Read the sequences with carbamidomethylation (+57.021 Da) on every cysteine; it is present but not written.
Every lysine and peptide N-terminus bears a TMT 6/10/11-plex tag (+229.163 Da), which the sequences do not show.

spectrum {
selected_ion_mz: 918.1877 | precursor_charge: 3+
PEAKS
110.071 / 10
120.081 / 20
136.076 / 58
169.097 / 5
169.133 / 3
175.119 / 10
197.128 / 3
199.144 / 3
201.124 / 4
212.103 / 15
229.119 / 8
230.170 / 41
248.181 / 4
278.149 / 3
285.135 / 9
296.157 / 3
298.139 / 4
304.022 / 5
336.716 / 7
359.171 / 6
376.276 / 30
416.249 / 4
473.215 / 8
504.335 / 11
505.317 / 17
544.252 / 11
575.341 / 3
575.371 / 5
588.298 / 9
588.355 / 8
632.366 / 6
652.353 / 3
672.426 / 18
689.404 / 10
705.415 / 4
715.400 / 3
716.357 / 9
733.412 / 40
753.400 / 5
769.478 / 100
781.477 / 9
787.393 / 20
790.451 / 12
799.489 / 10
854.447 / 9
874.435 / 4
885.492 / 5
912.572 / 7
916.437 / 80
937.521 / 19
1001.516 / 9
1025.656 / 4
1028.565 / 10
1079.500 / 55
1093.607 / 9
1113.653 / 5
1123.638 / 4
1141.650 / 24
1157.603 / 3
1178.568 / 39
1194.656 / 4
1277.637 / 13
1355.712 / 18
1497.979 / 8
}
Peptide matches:
1. MTLGTPPTLPNFNALSVPPAGAK (prob. 0.90)
Modified residues: only the fixed ones
Formula: C120[13C]8H208N28[15N]2O34S
Monoisotopic mass: 2751.5399 Da
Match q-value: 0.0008
Source protein: SCY1-like protein 2 (SCYL2, Q6P3W7)
Residues: 806-828
Protein's organism: Homo sapiens
Observed mass: 2751.541 Da
Residues whose order the peaks leave open: M1-L3, P6-T8, P10-V17, G21-A22
Interpreted peaks:
m/z 376.28: y(1)
m/z 504.34: y(3)
m/z 575.37: y(4)
m/z 672.43: y(5)
m/z 336.72: y(5)^2
m/z 769.48: y(6)
m/z 575.34: b(3)
m/z 632.37: b(4)
m/z 733.41: b(5)
m/z 1028.57: b(8)
m/z 1141.65: b(9)
m/z 715.40: b(5)-18
m/z 1123.64: b(9)-18
m/z 705.42: a(5)
m/z 1113.65: a(9)
m/z 359.17: int(PNF)
m/z 473.22: int(PNFN)
m/z 544.25: int(PNFNA)
m/z 120.08: F immonium
m/z 230.17: cleaved tag

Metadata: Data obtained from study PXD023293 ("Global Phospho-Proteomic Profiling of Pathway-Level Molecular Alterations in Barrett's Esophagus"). Sample origin: Homo sapiens. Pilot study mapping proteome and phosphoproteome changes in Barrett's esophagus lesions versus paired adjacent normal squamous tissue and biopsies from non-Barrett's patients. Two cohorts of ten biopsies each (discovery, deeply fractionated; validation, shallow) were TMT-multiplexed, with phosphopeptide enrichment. Conditions of this sample: material: esophageal biopsy; multiplexed: Barrett's esophagus, paired adjacent normal and non-Barrett's control biopsies. Protein cleavage by trypsin. Acquired on Q Exactive HF-X. The peak lists were processed by MaxQuant, which moves fragments of known charge to their 1+ m/z.